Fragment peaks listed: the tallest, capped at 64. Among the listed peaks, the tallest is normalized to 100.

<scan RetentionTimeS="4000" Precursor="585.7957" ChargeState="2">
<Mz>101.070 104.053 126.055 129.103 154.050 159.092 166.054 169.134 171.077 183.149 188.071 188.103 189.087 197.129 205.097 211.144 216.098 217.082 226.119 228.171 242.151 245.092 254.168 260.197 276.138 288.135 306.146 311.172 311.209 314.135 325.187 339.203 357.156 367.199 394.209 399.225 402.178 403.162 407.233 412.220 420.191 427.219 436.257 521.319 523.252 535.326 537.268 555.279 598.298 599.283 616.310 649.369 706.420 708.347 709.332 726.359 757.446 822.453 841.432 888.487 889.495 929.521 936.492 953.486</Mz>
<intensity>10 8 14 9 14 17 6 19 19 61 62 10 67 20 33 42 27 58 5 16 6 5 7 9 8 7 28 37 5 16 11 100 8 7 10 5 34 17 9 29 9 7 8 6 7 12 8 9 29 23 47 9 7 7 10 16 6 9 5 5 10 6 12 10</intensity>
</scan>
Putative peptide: SEPIQPVNTW
Match confidence: 0.99
Not ruled out: n/a
Modifications: none | Calculated monoisotopic mass: 1169.5717 Da | Error: +4.4 ppm | Bonds covered: 7 of 9
Peaks accounted for: 205.097 y1+; 306.146 y2+; 420.191 y3+; 616.310 y5+; 217.082 b2+; 314.135 b3+; 427.219 b4+; 555.279 b5+; 288.135 y2-H2O+; 402.178 y3-H2O+; 403.162 y3-NH3+; 598.298 y5-H2O+; 599.283 y5-NH3+; 726.359 y6-H2O+; 936.492 y8-H2O+; 537.268 b5-H2O+; 189.087 a2+; 399.225 a4+; 311.172 int(PVN); 325.187 int(QPV); 339.203 int(PIQ); 412.220 int(PVNT); 436.257 int(PIQP); 535.326 int(PIQPV); 649.369 int(PIQPVN); 101.070 immonium Q; 159.092 immonium W

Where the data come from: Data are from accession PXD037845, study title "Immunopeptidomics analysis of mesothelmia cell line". Taxonomy: Homo sapiens. No digest: the peptides were measured without adding a protease. Instrument for these spectra: Orbitrap Fusion.